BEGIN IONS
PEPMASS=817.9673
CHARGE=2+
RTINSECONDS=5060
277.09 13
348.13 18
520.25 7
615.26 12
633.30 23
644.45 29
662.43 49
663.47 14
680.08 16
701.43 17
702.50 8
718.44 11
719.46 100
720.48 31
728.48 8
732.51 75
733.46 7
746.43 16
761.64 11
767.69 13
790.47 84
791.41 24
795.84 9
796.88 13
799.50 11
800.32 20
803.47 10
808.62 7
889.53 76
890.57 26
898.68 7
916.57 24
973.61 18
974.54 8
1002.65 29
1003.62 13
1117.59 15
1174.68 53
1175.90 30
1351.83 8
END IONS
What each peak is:
277.09: b2
348.13: b3
615.26: b6-18
633.30: b6
644.45: y6-18 or y13^2
662.43: y6
663.47: y6 13C
680.08: y14^2
701.43: y7-18
718.44: a7
719.46: y7
720.48: y7 13C
728.48: b7-18
746.43: b7
761.64: y15^2
790.47: y8
791.41: y8 13C
889.53: y9
890.57: y9 13C
898.68: b9-18
916.57: b9
973.61: b10
974.54: b10 13C
1002.65: y10
1003.62: y10 13C
1117.59: y11
1174.68: y12
1351.83: b14
Proposed sequence: IYAIGDIVAGPPLAHK
Probability: 99%
Alternative assignments: -
Theoretical neutral mass: 1633.9192 Da; Backbone bonds with an ion: 11 of 15; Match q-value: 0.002; From protein: Dihydrolipoyl dehydrogenase (HNR31_000918, A0A7W0BXL3); Organism: Thermaerobacillus caldiproteolyticus; Measured neutral mass: 1633.920 Da

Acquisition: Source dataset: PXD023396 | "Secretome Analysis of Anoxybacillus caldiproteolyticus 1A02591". The sample derives from Thermaerobacillus caldiproteolyticus. Secreted proteases of a thermophilic deep-sea hydrothermal vent bacterium were surveyed to understand its role in organic nitrogen degradation. The strain was grown in casein medium and the culture supernatant proteome was analysed in a single run. The sample: strain: 1A02591; material: culture supernatant (secretome); medium: casein medium (0.3% casein, 0.2% yeast extract, artificial seawater, pH 7.5); time: 12 h growth at 55°C; extract: TCA/acetone precipitated proteins, trypsin digest; genome: JAEILW000000000. The enzyme used for digestion was trypsin. Setup: LTQ Orbitrap Elite, CID. Low-resolution MS/MS; allow 0.5 m/z on fragment masses.